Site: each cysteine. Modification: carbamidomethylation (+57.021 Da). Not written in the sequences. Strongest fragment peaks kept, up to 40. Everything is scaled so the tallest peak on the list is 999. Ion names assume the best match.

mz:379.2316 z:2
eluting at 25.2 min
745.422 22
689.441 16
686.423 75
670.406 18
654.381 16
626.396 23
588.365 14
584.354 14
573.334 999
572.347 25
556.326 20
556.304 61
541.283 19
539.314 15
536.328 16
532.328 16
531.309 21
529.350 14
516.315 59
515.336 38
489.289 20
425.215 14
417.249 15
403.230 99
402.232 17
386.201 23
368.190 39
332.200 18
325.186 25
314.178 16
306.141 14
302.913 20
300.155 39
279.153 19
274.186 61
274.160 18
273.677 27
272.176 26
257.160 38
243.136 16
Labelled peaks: 274.186 -> y2, 403.230 -> y3, 516.315 -> y4, 573.334 -> y5, 686.423 -> y6, 257.160 -> y2-NH3, 386.201 -> y3-NH3, 556.304 -> y5-NH3, 243.136 -> internal LE, 300.155 -> internal GLE
First choice: ALGLEVR (prob. 0.99)
PTMs: none; Matched intensity: 71%; Bonds covered: 5 of 6; Source protein: Fosfomycin resistance family protein (BruAb2_0646, Q577X7); Residues: 92-98; Neutral mass: 756.449 Da; Order taken from the database: V6-R7

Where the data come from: Sample organism: Brucella abortus. The sample: material: cell lysate; extract: Strep-tag affinity pull-down of MpcA (MagStrep XT beads). Digestion protease: trypsin. The measurements were made on timsTOF Pro.